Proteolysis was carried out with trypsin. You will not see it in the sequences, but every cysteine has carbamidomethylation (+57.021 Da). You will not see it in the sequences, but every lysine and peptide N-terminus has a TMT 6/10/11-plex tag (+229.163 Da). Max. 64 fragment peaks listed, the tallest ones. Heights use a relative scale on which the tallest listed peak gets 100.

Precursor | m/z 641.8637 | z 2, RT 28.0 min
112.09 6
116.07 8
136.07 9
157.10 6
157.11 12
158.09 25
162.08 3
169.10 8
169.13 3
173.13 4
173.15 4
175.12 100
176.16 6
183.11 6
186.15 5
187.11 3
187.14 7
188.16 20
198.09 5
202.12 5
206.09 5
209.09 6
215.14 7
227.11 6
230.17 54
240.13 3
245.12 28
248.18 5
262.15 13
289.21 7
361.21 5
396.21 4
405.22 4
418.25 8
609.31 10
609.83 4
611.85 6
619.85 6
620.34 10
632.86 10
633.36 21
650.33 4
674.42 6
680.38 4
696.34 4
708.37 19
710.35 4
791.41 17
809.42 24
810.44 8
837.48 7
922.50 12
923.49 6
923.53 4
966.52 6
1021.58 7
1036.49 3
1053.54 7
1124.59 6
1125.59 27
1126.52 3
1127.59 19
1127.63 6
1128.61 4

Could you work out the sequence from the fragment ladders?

The 2+ precursor ion, m/z 641.8637, has neutral mass 1281.713 Da.

From a start of water plus a proton (19.018), the y ions read from the C-terminal end:
y1 175.12: +156.10 = R
y2 262.15: +87.03 = S
y3 361.21: +99.06 = V
y ion 674.42: +313.21 = an unread stretch
y ion 837.48: +163.06 = Y
y ion 966.52: +129.04 = E
How far from the last y ion to MH+? 316.20 = S with the terminal +229.16

b ladder from the N-terminus, baseline proton = 1.007:
b ion 609.31: +608.30 = an unread stretch
b ion 708.37: +99.06 = V
b ion 809.42: +101.05 = T
b ion 922.50: +113.08 = L/I
b ion 1021.58: +99.08 = V
Going from the last b ion to the whole peptide (MH+ minus water): 243.13 = a gap that may be R + S (this step gives no order)

With a calculated mass of 1281.713 Da, SEYVTIVSR is the matched peptide. Caveat: nothing in these steps tells L from I.

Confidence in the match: almost certain, 99%
Interpreted peaks: 175.12 is y1 | 262.15 is y2 | 361.21 is y3 | 674.42 is y6 | 837.48 is y7 | 966.52 is y8 | 609.31 is b3 | 708.37 is b4 | 809.42 is b5 | 922.50 is b6 | 1021.58 is b7 | 157.11 is y1-H2O | 158.09 is y1-NH3 | 245.12 is y2-NH3 | 791.41 is b5-H2O | 289.21 is a1 | 418.25 is a2 | 680.38 is a4 | 632.86 is prec-H2O(2+) | 633.36 is prec-NH3(2+) | 187.14 is internal-TI-CO | 215.14 is internal-TI | 112.09 is immonium R-NH3 | 136.07 is immonium Y | 230.17 is whole tag